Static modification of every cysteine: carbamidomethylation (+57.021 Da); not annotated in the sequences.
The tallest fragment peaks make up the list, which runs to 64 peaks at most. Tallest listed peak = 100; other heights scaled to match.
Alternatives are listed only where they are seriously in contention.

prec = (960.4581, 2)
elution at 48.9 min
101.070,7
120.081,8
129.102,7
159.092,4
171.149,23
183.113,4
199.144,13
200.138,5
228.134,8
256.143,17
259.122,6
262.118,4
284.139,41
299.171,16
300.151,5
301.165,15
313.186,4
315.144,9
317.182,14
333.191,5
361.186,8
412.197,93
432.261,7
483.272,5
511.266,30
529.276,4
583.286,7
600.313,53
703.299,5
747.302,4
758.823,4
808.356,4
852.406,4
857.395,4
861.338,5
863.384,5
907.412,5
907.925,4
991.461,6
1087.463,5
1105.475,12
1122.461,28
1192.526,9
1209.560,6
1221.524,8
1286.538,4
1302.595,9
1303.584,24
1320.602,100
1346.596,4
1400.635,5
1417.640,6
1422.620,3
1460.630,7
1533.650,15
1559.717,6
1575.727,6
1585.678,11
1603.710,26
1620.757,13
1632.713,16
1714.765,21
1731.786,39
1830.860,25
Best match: VVGGFNCEKNSQPWQVA
Conf.: very strong, 99%
Calculated mass: 1918.8996 Da; Explained intensity: 77%; Cleavages seen: 12 of 16; Precursor neutral mass: 1918.902 Da; Stretches of unproven order: C7-E8, N10-S11
Matched peaks: immonium Q 101.070; immonium F 120.081; immonium W 159.092; a2 171.149; b2 199.144; internal-QV-CO 200.138; internal-QV 228.134; internal-PW-CO 256.143; internal-FN 262.118; internal-PW 284.139; y3-H2O 299.171; y3-NH3 300.151; b4 313.186; internal-WQ 315.144; y3 317.182; internal-VGGF 361.186; internal-QPW 412.197; internal-PWQV 511.266; y9^2 529.276; y5-NH3 583.286; y5 600.313; b15-H2O^2 857.395; b8 863.384; b16-NH3^2 907.412; b9 991.461; b11 1192.526; b12-H2O 1302.595; b12-NH3 1303.584; b12 1320.602; y11 1346.596; b13-NH3 1400.635; b13 1417.640; y12 1460.630; a14 1575.727; b14 1603.710; b15-NH3 1714.765; b15 1731.786; b16 1830.860

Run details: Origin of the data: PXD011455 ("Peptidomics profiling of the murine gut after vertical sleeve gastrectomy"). Species sampled: Mus musculus. The study asks whether raised plasma GLP-1 and PYY after bariatric surgery come from changes in gut hormone production. Peptides were profiled in stomach, intestinal regions and pancreas of mice after vertical sleeve gastrectomy or sham surgery. Conditions of this sample: extract: 80% acetonitrile supernatant, HLB solid phase extraction, reduced and alkylated peptides. No enzymatic digestion preceded the measurement of these peptides. The spectra were recorded on Q Exactive.